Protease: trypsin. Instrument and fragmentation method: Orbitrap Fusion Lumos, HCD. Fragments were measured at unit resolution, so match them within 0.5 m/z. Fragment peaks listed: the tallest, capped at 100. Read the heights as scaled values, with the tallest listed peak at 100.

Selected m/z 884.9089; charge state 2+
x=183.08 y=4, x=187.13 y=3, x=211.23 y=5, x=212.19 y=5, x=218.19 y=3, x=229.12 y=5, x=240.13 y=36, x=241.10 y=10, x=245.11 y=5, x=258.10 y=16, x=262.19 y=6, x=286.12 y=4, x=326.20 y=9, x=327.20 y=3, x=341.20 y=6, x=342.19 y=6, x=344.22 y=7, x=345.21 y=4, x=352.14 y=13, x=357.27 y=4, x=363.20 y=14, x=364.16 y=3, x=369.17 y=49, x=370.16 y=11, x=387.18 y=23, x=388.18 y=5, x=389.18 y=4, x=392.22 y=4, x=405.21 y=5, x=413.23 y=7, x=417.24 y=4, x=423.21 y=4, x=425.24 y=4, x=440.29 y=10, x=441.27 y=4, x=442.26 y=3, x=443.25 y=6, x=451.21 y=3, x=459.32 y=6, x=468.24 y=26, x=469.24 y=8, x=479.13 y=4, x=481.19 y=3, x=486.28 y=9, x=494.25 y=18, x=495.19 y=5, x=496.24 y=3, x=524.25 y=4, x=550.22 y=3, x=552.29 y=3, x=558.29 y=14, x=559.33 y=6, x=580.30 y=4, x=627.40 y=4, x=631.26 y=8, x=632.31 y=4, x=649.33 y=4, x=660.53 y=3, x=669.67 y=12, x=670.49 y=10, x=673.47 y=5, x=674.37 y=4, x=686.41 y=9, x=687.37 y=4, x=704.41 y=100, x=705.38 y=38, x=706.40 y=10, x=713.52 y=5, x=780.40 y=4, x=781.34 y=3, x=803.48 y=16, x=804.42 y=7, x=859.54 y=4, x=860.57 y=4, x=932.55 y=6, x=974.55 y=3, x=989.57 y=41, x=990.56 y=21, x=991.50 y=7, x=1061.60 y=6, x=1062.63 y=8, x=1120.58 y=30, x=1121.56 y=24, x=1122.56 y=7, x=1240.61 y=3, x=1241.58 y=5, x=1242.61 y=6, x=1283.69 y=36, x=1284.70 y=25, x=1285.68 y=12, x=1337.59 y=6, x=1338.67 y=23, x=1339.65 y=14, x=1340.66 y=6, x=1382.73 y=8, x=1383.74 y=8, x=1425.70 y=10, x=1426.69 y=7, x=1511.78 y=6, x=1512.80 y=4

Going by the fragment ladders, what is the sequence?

Precursor record: m/z 884.9089 | charge 2+ | neutral mass 1767.803 Da.

y ions: C-terminus first, starting mass water plus a proton (19.018):
y2 262.19: +243.17 = tentatively D + K/Q, or E + N, or G + W, or R + S, order unknown
y3 363.20: +101.01 = T
y4 494.25: +131.05 = M
y6 704.41: +210.16 = tentatively L/I + P, order unknown
y7 803.48: +99.07 = V
y8 932.55: +129.07 = E
y9 989.57: +57.02 = G
y10 1120.58: +131.01 = M
y11 1283.69: +163.11 = Y
y12 1382.73: +99.04 = V
y13 1511.78: +129.05 = E
Remaining mass between the last y ion and MH+: 257.03 = tentatively A + W, or E + K/Q, or R + T, order unknown

b ions in order from the N-terminus, measured from a proton (1.007):
b2 258.10: +257.09 = tentatively A + W, or E + K/Q, or R + T, order unknown
b3 387.18: +129.08 = E
b4 486.28: +99.10 = V
b5 649.33: +163.05 = Y
b6 780.40: +131.07 = M

From these steps alone: <257.09>EVYMGEV<210.16>MT<243.17>.

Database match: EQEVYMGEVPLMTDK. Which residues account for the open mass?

Gap 257.09 -> EQ (257.101)
Gap 210.16 -> PL (210.137)
Gap 243.17 -> DK (243.122)
The peptide's calculated mass is 1767.806 Da.

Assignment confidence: very high
Ion assignments:
240.13 → b2-H2O
245.11 → y2-NH3
258.10 → b2
262.19 → y2
363.20 → y3
364.16 → y3 isotope
369.17 → b3-H2O
387.18 → b3
388.18 → b3 isotope
468.24 → b4-H2O
486.28 → b4
494.25 → y4
495.19 → y4 isotope
631.26 → b5-H2O
649.33 → b5
686.41 → y6-H2O
704.41 → y6
705.38 → y6 isotope
780.40 → b6
803.48 → y7
804.42 → y7 isotope
932.55 → y8
989.57 → y9
990.56 → y9 isotope
1120.58 → y10
1121.56 → y10 isotope
1283.69 → y11
1284.70 → y11 isotope
1382.73 → y12
1383.74 → y12 isotope
1511.78 → y13
1512.80 → y13 isotope